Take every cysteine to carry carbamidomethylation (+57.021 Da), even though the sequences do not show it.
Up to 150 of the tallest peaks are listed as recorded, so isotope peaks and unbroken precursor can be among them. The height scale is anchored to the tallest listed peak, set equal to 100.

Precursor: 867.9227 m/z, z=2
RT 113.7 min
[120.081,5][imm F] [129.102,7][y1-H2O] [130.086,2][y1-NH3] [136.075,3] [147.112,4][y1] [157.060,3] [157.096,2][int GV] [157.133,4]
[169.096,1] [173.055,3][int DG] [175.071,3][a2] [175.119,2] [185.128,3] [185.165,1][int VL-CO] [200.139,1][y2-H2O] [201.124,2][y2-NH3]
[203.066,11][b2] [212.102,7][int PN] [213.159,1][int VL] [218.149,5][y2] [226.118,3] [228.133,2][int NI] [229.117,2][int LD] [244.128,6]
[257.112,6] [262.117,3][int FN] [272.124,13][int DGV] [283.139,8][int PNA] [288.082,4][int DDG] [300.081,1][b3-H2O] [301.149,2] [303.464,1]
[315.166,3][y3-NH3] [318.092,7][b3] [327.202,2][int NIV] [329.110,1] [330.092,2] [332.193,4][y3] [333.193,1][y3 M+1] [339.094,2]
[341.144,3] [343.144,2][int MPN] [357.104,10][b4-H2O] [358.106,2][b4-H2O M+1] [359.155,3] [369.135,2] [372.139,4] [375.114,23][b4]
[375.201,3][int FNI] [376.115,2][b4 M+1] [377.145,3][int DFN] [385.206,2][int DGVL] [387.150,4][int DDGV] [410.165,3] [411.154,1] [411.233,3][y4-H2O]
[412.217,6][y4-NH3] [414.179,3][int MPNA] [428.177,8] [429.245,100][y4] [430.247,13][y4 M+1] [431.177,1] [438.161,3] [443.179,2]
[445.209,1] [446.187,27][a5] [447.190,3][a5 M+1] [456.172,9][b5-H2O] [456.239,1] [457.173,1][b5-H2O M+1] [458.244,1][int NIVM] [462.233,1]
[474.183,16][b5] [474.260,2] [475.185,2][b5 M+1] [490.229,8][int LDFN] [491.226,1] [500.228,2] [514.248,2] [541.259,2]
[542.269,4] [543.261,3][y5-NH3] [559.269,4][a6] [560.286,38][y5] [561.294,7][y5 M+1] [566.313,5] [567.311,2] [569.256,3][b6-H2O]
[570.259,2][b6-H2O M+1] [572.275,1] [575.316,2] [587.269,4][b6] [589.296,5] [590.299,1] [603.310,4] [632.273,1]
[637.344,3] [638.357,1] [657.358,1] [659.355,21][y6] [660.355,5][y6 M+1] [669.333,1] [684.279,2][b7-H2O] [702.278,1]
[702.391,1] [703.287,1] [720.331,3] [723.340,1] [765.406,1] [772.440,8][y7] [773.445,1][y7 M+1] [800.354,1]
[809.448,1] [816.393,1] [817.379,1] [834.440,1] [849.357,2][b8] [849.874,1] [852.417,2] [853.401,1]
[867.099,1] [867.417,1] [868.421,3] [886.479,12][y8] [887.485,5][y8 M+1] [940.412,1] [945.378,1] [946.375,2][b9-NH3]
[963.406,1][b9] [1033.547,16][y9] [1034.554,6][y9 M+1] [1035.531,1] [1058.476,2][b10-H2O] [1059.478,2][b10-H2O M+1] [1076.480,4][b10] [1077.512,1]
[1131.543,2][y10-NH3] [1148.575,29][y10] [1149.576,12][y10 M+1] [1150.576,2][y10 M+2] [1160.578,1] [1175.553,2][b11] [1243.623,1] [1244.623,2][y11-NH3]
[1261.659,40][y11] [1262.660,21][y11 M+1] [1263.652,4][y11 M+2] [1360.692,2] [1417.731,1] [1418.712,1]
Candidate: SDDGVLDFNIVMPNAK (very high)
Mods: none
Theoretical neutral mass: 1733.8294 Da
Error: +0.8 ppm
Backbone bonds with an ion: 14 of 15
From protein: Organic hydroperoxide resistance reductase B (BATR1942_04270, A0ABM5LV27)
Location: 21-36
Taxon: Bacillus atrophaeus
Neutral mass: 1733.831 Da
Order not fixed by the main ion series: S1-D2

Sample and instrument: The sample material stems from Bacillus atrophaeus ATCC 9372. Conditions of this sample: strain: ATCC 9372; material: spores; extract: SDS-PAGE single band, trypsin digest. Digestion enzyme: trypsin. The mass spectrometer used for acquisition was Q Exactive HF.